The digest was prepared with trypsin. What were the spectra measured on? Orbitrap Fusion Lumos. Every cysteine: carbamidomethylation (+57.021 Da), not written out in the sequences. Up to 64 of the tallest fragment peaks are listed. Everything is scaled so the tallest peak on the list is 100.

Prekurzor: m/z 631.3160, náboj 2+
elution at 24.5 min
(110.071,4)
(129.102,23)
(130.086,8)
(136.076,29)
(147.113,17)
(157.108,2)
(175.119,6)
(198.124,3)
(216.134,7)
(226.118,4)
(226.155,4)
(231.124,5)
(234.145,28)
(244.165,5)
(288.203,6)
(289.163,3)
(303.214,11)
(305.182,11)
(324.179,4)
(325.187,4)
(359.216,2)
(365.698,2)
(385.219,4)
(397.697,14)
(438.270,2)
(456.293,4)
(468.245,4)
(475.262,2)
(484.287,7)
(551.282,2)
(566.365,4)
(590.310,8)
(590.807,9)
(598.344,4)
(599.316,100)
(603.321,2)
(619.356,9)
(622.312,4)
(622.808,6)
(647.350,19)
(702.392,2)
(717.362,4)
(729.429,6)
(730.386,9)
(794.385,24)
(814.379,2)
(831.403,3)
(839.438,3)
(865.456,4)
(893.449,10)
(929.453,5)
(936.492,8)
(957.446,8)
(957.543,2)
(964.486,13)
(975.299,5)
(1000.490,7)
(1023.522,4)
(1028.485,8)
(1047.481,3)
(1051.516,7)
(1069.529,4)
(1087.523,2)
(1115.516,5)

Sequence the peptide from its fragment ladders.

The neutral mass calculated from the precursor m/z 631.3160 and charge 2+ is 1260.617 Da.

y series, read from the C-terminus, starting from water plus a proton (19.018):
y1 147.113: +128.095 = K
y2 234.145: +87.032 = S
y3 305.182: +71.037 = A
y4 468.245: +163.063 = Y
Gap between the last y ion and the whole peptide (MH+): 793.38 = a stretch that the mass alone does not identify

b ions read from the N-terminal end; the starting point is a proton (1.007):
b ion 385.219: +384.212 = a stretch that the mass alone does not identify
b ion 484.287: +99.068 = V
b ion 647.350: +163.063 = Y
b ion 794.385: +147.035 = M(+15.99)
b ion 957.446: +163.061 = Y
b ion 1028.485: +71.039 = A
b ion 1115.516: +87.031 = S
Interval from the last b ion to the full peptide (MH+ less H2O): 128.10 = K

These singly charged ions give only part of the sequence: [gap 384.212]VYM(ox)YASK.

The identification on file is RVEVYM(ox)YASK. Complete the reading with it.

384.212: RVE, 384.212 by calculation
The whole peptide comes to 1260.617 Da, against 1260.617 measured.

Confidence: 0.99
Assigned peaks: 129.102 -> y1-H2O | 130.086 -> y1-NH3 | 136.076 -> imm Y | 147.113 -> y1 | 216.134 -> y2-H2O | 234.145 -> y2 | 305.182 -> y3 | 324.179 -> b5++ | 385.219 -> b3 | 397.697 -> b6++ | 456.293 -> a4 | 468.245 -> y4 | 484.287 -> b4 | 551.282 -> y5-CH4SO | 599.316 -> precursor-CH4SO++ | 619.356 -> a5 | 622.312 -> precursor-H2O++ | 622.808 -> precursor-NH3++ | 647.350 -> b5 | 730.386 -> b6-CH4SO | 794.385 -> b6 | 893.449 -> b7-CH4SO | 929.453 -> a7 | 957.446 -> b7 | 964.486 -> b8-CH4SO | 1000.490 -> a8 | 1028.485 -> b8 | 1051.516 -> b9-CH4SO | 1087.523 -> a9 | 1115.516 -> b9
Probably co-isolated: KPQVIYIDTNNQGDKR/3 at m/z 630.33, with 175.119 -> y1 | 226.155 -> b2 | 303.214 -> y2 | 475.262 -> y4 | 566.365 -> b5 | 603.321 -> y5 | 717.362 -> y6 | 729.429 -> b6 | 831.403 -> y7 | 957.543 -> b8 | 1047.481 -> y9